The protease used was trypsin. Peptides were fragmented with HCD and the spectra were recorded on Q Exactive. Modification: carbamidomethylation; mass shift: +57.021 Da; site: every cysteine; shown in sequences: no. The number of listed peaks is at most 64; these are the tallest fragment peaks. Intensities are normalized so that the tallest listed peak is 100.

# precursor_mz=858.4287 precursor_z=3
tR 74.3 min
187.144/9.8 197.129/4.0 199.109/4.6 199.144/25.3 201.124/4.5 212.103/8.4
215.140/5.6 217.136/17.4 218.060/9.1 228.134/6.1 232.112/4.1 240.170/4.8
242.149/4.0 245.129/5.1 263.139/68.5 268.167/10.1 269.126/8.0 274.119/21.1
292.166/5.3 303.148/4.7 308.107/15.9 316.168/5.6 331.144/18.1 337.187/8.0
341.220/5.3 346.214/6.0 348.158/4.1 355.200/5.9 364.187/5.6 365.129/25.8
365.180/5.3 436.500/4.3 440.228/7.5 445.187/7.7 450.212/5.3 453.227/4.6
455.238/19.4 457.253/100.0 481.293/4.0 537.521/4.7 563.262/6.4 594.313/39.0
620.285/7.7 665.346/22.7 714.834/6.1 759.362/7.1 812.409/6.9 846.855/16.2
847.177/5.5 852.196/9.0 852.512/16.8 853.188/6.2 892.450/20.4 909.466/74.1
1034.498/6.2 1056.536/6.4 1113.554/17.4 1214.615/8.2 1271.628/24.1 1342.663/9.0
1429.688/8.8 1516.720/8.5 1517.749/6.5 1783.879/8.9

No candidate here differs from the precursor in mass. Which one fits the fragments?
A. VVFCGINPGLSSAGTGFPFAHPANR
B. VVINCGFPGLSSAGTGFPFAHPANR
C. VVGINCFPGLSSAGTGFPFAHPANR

VVFCGINPGLSSAGTGFPFAHPANR, candidate A. Matching b and y ions: 19 for A, 17 for B and 17 for C.

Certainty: 99%
Peak assignments:
- 199.144: b2
- 201.124: int LS
- 212.103: int NP
- 217.136: int FP-CO
- 218.060: int CG
- 228.134: int IN
- 245.129: int FP
- 268.167: int PGL
- 269.126: int NPG
- 308.107: int FC
- 316.168: int PFA
- 331.144: int CGI
- 346.214: b3
- 355.200: int PGLS
- 365.129: int FCG
- 440.228: y4-NH3
- 445.187: int CGIN
- 453.227: int PFAH
- 455.238: y8²⁺
- 457.253: y4
- 563.262: b5
- 594.313: y5
- 665.346: y6
- 812.409: y7
- 892.450: y18²⁺
- 909.466: y8
- 1056.536: y9
- 1113.554: y10
- 1214.615: y11
- 1271.628: y12
- 1342.663: y13
- 1429.688: y14
- 1516.720: y15
- 1517.749: b16
- 1783.879: y18